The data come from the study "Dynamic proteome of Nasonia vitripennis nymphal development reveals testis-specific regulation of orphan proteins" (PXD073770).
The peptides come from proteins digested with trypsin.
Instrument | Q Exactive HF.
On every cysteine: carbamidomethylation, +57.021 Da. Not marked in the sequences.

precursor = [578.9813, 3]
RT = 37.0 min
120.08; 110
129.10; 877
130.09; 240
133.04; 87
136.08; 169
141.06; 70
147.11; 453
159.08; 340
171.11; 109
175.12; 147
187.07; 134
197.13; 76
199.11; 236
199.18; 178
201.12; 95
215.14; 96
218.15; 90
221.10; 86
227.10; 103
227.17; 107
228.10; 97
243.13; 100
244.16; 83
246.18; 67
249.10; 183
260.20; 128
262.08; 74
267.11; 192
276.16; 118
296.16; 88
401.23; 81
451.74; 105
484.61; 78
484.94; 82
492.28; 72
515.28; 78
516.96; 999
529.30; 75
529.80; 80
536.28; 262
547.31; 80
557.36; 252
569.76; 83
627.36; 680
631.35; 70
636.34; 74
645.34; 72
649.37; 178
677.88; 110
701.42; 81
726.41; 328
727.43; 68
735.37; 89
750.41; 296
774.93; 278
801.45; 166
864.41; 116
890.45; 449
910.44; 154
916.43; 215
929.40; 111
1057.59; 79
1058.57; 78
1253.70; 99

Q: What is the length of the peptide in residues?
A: Residue count: 16.

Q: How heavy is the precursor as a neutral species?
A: The neutral mass is 1733.922 Da, from (m/z − 1.00728) × 3.

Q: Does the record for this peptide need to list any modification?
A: None to report.

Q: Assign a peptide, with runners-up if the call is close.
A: DAPPTPVNEEKPTVIK, 99%

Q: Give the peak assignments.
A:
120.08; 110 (?)
129.10; 877 (y1-H2O)
130.09; 240 (y1-NH3)
133.04; 87 (?)
136.08; 169 (?)
141.06; 70 (?)
147.11; 453 (y1)
159.08; 340 (a2)
171.11; 109 (?)
175.12; 147 (?)
187.07; 134 (b2)
197.13; 76 (?)
199.11; 236 (?)
199.18; 178 (?)
201.12; 95 (?)
215.14; 96 (?)
218.15; 90 (?)
221.10; 86 (?)
227.10; 103 (?)
227.17; 107 (?)
228.10; 97 (?)
243.13; 100 (?)
244.16; 83 (?)
246.18; 67 (?)
249.10; 183 (?)
260.20; 128 (y2)
262.08; 74 (?)
267.11; 192 (?)
276.16; 118 (?)
296.16; 88 (int(PPT))
401.23; 81 (?)
451.74; 105 (?)
484.61; 78 (y13+++)
484.94; 82 (y13+++ 13C)
492.28; 72 (int(PPTPV))
515.28; 78 (?)
516.96; 999 (y14+++)
529.30; 75 (y9++)
529.80; 80 (y9++ 13C)
536.28; 262 (?)
547.31; 80 (?)
557.36; 252 (y5)
569.76; 83 (?)
627.36; 680 (y11++)
631.35; 70 (?)
636.34; 74 (?)
645.34; 72 (?)
649.37; 178 (?)
677.88; 110 (y12++)
701.42; 81 (?)
726.41; 328 (y13++)
727.43; 68 (?)
735.37; 89 (?)
750.41; 296 (?)
774.93; 278 (y14++)
801.45; 166 (y15-H2O++)
864.41; 116 (?)
890.45; 449 (?)
910.44; 154 (?)
916.43; 215 (?)
929.40; 111 (?)
1057.59; 79 (y9)
1058.57; 78 (?)
1253.70; 99 (y11)
Further peaks fit a co-eluting peptide: GSTCTLGNFAK, charge 2, m/z 578.28; its peaks: y2 (218.15), y5 (536.28), y6 (649.37), y7 (750.41), y8 (910.44)